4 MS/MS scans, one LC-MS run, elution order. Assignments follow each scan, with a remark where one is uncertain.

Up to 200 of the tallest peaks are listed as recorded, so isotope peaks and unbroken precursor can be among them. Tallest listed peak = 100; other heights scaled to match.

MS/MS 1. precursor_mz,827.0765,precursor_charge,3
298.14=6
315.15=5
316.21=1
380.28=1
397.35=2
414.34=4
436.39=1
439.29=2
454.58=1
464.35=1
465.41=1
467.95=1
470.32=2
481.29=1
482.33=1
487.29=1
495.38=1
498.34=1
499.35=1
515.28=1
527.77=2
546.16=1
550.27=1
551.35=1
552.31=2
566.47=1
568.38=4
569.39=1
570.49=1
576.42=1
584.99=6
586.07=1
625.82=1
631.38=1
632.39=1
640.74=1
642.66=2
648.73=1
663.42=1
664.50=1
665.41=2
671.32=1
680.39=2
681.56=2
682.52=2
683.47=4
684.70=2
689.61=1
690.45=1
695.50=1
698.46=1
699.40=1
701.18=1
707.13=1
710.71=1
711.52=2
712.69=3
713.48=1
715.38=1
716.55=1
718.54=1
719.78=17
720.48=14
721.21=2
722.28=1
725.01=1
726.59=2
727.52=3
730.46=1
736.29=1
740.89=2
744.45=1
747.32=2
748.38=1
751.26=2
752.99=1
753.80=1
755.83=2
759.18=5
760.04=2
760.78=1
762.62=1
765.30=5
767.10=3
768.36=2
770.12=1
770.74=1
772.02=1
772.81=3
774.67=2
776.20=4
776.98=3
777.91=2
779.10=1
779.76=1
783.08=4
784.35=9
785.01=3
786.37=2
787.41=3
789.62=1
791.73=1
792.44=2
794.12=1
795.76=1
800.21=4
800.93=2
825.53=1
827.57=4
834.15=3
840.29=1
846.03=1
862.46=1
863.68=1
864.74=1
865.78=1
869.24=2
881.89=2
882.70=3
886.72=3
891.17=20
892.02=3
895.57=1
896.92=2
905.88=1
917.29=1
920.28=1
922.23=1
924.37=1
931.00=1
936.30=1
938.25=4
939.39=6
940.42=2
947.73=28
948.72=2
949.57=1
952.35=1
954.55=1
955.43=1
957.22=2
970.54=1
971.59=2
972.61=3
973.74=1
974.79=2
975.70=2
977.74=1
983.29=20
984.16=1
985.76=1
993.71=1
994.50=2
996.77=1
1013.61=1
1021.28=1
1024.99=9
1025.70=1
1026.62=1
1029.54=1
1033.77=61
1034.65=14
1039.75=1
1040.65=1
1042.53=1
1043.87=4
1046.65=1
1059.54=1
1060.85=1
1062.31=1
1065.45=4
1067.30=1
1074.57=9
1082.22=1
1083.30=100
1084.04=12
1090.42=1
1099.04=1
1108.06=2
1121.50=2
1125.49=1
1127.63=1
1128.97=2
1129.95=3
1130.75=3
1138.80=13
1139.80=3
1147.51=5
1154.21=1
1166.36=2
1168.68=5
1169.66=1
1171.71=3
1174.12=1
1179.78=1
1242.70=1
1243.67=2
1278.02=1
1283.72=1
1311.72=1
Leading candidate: WQVTAINVGN(deam)INNDKKDETYR [low]; or WQVTAINVGNIN(deam)NDKKDETYR [very low]; or WQVTAINVGNINN(deam)DKKDETYR [very low]
Neutral mass: 2478.208 Da
Peak assignments for the first candidate: 298.14 = b2-NH3+; 315.15 = b2+; 414.34 = b3+; 784.35 = y13++; 834.15 = y14++; 891.17 = y15++; 939.39 = y7+; 940.42 = y7+ 13C; 947.73 = y16++ or b17-H2O++; 983.29 = y17++; 1024.99 = y18-NH3++ or y18-H2O++; 1033.77 = y18++; 1083.30 = y19++; 1168.68 = y9+; 1169.66 = y9+ 13C

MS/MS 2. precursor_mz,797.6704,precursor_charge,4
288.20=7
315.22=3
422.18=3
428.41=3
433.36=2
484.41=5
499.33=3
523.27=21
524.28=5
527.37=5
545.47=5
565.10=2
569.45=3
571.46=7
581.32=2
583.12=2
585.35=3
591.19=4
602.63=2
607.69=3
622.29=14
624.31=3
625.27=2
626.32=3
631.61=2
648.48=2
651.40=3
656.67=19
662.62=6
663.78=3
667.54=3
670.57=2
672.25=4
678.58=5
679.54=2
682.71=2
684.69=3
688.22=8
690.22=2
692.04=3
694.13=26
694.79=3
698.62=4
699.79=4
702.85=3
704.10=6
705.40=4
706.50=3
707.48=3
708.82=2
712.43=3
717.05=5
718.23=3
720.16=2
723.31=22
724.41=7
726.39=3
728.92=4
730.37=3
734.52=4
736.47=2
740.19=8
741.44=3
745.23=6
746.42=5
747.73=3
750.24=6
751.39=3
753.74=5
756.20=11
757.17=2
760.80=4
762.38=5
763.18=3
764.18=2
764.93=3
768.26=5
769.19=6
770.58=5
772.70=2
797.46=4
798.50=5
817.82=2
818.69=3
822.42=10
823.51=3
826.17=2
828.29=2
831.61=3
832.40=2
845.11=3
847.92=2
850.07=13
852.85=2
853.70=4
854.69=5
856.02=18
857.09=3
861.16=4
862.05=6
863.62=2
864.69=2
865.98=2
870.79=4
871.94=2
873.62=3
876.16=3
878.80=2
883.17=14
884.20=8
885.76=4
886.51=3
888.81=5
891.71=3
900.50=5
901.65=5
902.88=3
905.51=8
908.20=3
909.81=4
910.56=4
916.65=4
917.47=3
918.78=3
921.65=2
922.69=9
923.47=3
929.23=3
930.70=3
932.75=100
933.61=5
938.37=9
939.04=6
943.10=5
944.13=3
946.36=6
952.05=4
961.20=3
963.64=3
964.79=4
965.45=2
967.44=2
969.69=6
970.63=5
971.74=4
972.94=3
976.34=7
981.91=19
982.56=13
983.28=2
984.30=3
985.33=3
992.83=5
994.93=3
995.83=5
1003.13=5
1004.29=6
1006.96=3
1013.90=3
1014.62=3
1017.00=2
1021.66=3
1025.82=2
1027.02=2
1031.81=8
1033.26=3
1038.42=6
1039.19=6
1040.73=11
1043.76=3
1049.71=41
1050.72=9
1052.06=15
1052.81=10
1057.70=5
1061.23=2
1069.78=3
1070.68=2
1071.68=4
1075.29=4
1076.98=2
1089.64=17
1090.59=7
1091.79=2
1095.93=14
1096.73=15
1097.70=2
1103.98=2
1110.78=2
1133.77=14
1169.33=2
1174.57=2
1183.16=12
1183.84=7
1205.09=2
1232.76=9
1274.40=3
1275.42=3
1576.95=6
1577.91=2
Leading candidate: FPSNSPVTHVAANTLPHLTIPAVVTVTC(cam)SR at M+1 [moderate]; or FPSN(deam)SPVTHVAANTLPHLTIPAVVTVTC(cam)SR [very low]; or FPSNSPVTHVAAN(deam)TLPHLTIPAVVTVTC(cam)SR [very low]
Neutral mass: 3186.652 Da (M+1 peak)
Peak assignments for the first candidate: 422.18 = y3+; 523.27 = y4+; 524.28 = y4+ 13C; 622.29 = y5+; 723.31 = y6+; 724.41 = y6+ 13C; 756.20 = b22+++; 822.42 = y7+; 823.51 = y7+ 13C; 856.02 = b25+++; 922.69 = b27+++; 932.75 = y17++; 967.44 = b9+; 1040.73 = b20-H2O++; 1049.71 = b20++; 1052.06 = y20-H2O++; 1089.64 = y10+; 1090.59 = y10+ 13C; 1133.77 = b22++; 1183.16 = b23++; 1232.76 = b24++

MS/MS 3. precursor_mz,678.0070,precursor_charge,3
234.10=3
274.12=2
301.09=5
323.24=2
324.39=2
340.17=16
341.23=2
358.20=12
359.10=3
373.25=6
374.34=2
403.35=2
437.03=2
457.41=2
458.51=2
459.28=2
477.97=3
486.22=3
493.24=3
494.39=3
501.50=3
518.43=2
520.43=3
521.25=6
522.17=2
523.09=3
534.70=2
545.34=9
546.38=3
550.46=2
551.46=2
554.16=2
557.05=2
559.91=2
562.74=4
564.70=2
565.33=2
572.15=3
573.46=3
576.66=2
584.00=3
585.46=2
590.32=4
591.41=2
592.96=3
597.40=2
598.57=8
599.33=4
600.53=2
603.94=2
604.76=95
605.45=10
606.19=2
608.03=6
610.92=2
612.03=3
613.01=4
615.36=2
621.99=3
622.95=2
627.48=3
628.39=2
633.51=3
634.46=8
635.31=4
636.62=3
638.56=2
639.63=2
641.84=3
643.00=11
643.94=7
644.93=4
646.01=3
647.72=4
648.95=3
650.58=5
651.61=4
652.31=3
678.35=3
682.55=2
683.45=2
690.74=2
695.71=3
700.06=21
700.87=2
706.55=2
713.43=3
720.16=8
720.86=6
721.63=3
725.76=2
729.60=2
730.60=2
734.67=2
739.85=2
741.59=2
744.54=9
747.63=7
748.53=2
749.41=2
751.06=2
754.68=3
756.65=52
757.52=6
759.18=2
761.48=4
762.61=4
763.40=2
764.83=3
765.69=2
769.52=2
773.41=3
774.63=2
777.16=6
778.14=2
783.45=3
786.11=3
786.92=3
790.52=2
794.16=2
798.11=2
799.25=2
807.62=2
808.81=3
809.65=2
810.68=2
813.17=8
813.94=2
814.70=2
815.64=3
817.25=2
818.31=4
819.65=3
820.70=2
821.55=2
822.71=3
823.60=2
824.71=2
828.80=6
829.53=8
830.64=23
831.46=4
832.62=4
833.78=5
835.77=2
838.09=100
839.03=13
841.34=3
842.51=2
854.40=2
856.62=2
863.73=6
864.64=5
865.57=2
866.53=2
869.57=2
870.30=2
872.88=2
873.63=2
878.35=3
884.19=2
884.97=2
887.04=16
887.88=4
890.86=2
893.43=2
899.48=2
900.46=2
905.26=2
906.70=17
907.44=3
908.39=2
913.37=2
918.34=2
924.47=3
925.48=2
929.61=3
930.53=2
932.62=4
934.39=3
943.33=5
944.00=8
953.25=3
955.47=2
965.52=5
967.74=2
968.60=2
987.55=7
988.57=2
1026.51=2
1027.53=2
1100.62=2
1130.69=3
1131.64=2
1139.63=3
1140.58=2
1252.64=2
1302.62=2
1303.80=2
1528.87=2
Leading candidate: unidentified
Neutral mass: 2030.999 Da

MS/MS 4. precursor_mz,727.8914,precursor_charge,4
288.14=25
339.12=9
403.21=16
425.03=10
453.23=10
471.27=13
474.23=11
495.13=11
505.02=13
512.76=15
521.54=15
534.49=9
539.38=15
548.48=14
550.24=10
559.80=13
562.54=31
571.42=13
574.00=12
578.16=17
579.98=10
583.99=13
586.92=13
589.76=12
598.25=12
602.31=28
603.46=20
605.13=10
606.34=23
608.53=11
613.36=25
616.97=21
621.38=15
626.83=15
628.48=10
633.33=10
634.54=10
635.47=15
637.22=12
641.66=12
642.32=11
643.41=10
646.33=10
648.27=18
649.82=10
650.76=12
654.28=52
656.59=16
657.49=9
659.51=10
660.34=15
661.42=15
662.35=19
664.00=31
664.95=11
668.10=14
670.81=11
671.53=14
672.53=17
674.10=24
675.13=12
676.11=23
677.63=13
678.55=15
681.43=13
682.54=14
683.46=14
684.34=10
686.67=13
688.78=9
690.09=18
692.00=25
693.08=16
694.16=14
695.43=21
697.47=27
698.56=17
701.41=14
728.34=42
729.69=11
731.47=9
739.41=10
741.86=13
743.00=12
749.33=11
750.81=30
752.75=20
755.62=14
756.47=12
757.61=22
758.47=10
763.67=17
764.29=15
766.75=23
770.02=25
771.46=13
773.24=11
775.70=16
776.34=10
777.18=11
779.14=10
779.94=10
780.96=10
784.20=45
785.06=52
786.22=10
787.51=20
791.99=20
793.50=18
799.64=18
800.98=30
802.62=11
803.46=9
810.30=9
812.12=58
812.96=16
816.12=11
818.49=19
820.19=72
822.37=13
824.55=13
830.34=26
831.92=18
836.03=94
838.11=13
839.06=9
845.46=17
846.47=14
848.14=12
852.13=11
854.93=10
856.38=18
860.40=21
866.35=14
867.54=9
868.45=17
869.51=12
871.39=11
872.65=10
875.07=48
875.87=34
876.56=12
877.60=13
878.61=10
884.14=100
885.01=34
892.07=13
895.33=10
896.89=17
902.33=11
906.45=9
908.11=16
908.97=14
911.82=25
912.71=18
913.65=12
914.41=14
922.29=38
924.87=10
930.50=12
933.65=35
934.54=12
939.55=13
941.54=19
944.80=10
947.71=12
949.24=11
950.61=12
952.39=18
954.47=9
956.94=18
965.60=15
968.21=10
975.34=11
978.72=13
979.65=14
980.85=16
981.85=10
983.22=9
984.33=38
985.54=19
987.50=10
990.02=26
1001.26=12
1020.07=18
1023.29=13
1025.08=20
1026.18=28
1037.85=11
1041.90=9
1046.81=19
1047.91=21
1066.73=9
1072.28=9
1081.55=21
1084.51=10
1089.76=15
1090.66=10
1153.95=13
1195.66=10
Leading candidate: LGKEETVLATVQALQTASHLSQQADLR at M+1 [low]; or LGKEETVLATVQ(deam)ALQTASHLSQQADLR [very low]; or LGKEETVLATVQALQ(deam)TASHLSQQADLR [very low]
From protein: Dolichyl-diphosphooligosaccharide--protein glycosyltransferase subunit 2 (Rpn2, Q9DBG6)
Protein positions: 152-178
Neutral mass: 2907.536 Da (M+1 peak)
Peak assignments for the first candidate: 288.14 = y2+; 403.21 = y3+; 474.23 = y4+; 602.31 = y5+; 664.00 = y12++; 750.81 = y21+++; 784.20 = y14++; 812.12 = b23+++; 820.19 = y15++; 836.03 = b24+++; 884.14 = y16++; 930.50 = y8+; 933.65 = y17++; 941.54 = b9+; 984.33 = y18++

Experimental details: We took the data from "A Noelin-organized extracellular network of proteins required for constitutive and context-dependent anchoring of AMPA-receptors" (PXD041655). The study covers Mus musculus and Rattus norvegicus. Sample details: method: Orbitrap Elite, nanoLC-MS/MS, CID top-10, positive; genotype: Noelin-1/2/3 triple knockout; treatment: affinity purification with anti-GluA1-4 antibody mix. Protease for the digest: trypsin. Fragment ions were generated by CID. Fragment m/z values are accurate only to about 0.5.